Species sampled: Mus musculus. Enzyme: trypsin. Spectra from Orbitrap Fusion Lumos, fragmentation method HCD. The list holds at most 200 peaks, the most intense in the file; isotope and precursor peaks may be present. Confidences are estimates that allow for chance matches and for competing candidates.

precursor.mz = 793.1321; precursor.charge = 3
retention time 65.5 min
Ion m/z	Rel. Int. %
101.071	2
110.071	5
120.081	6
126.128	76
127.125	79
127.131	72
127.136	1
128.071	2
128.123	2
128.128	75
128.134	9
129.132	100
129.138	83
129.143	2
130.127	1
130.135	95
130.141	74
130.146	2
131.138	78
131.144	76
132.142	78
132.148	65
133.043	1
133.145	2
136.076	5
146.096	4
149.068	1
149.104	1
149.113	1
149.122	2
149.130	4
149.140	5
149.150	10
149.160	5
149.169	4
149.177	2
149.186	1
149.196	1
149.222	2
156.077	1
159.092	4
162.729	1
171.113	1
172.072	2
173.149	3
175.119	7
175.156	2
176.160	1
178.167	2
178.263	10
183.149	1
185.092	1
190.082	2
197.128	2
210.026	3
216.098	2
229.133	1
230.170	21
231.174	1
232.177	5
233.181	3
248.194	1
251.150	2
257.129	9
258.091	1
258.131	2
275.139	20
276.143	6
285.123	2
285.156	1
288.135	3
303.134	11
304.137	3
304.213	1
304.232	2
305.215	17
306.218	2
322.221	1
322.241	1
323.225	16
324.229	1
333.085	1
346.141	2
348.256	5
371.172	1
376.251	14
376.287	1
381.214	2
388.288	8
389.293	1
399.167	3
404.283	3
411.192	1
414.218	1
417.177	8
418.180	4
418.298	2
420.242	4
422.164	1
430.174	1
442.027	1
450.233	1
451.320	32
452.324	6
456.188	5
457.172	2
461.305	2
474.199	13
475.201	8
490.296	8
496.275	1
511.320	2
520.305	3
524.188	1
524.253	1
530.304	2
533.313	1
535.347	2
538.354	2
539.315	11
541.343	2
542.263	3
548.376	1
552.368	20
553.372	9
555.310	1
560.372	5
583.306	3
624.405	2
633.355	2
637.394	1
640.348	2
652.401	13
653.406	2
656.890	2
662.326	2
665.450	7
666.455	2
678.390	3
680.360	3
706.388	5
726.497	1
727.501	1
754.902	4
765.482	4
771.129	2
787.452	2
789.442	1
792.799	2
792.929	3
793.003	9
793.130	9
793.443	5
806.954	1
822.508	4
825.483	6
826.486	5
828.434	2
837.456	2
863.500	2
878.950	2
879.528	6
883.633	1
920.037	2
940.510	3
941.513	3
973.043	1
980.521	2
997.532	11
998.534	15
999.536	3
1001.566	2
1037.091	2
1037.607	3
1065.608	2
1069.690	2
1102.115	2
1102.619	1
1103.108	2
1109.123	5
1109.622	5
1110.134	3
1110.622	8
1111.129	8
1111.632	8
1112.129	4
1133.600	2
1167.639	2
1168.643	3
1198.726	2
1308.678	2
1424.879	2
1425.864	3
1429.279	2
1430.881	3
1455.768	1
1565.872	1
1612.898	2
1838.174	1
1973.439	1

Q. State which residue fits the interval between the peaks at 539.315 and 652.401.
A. The spacing of 113.086 matches leucine or isoleucine (L/I), whose residue mass is 113.084.

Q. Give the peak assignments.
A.
ion	m/z
y1 +K[+304.2071]	451.320
y2 +K[+304.2071]	883.633
y4 +GE	1069.690
y4²⁺	535.347
y5 +E	1198.726
y6²⁺ +N	656.890
y9 +GGW	1612.898
y9²⁺	806.954
y10²⁺ +L	863.500
y11²⁺ +L	920.037
y12²⁺ +Y	1001.566
b1 +[+304.2071]-A	376.251
b2 +Y	539.315
b3 +L	652.401
b4 +L	765.482
b5 +G	822.508
b6 +G	879.528
b7 +W	1065.608
a1	348.256
a2	511.320
a3	624.405
a7	1037.607
parent-NH3³⁺	787.452
parent³⁺	793.130
internal-LGGW	414.218
internal-WNE	430.174
imm Y	136.076
imm W	159.092
intact tag	305.215
reporter ion	126.128
reporter ion	127.125
reporter ion	127.131
reporter ion	127.136
reporter ion	128.123
reporter ion	128.128
reporter ion	128.134
reporter ion	129.132
reporter ion	129.138
reporter ion	129.143
reporter ion	130.135
reporter ion	130.141
reporter ion	130.146
reporter ion	131.138
reporter ion	131.144
reporter ion	132.142
reporter ion	132.148
reporter ion	133.145
intact tag M+1	306.218
y1 M+1	452.324
b3 M+1	653.406

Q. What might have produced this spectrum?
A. {"[+304.2071]-AYLLGGWNEGEK[+304.2071]K[+304.2071]": "99%"}